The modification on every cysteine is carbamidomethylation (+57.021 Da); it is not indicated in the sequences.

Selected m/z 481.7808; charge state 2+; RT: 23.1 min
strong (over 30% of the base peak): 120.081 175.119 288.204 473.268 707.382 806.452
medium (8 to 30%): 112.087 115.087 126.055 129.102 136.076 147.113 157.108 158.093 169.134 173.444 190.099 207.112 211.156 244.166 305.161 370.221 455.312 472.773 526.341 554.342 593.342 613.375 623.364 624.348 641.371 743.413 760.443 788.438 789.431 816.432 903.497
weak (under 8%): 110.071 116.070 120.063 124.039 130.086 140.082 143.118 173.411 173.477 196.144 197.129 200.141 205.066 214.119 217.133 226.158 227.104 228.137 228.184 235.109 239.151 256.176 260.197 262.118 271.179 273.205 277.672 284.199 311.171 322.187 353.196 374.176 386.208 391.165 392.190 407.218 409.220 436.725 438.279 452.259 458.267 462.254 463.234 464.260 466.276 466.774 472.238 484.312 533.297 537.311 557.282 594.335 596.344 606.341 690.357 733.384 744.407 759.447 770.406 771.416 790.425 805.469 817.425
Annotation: imm R-NH3 at 112.087, imm F at 120.081, y1-H2O at 157.108, y1-NH3 at 158.093, y1 at 175.119, internal-SF-CO at 207.112, internal-VN at 214.119, a2 at 228.184, internal-SF at 235.109, b2-NH3 at 239.151, b2 at 256.176, b5^2 at 277.672, y2-NH3 at 305.161, y2 at 322.187, b3-NH3 at 353.196, b3 at 370.221, b7-NH3^2 at 386.208, y3-NH3 at 392.190, y3 at 409.220, y4-H2O at 462.254, y4-NH3 at 463.234, b4-NH3 at 466.276, precursor-H2O^2 at 472.773, precursor-NH3^2 at 473.268, b5-NH3 at 537.311, b5 at 554.342, y5 at 593.342, a6 at 613.375, b6-H2O at 623.364, b6-NH3 at 624.348, b6 at 641.371, y6-NH3 at 690.357, y6 at 707.382, a7 at 760.443, b7-NH3 at 771.416, b7 at 788.438, y7-NH3 at 789.431, y7 at 806.452
Suggested sequence: RVNIASFR (firm, 99%)
Mods: none; Chemical formula: C42H71N15O11; Monoisotopic mass: 961.5457 Da; Mass error: +1.3 ppm; Matched intensity: 57%; Bonds covered: 6 of 7

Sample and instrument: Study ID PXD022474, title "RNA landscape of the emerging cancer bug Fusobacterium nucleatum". In terms of species, the sample is from Fusobacterium nucleatum subsp. nucleatum ATCC 23726. Proteins were digested with trypsin. Spectra were acquired by HCD fragmentation; the instrument was Orbitrap Fusion.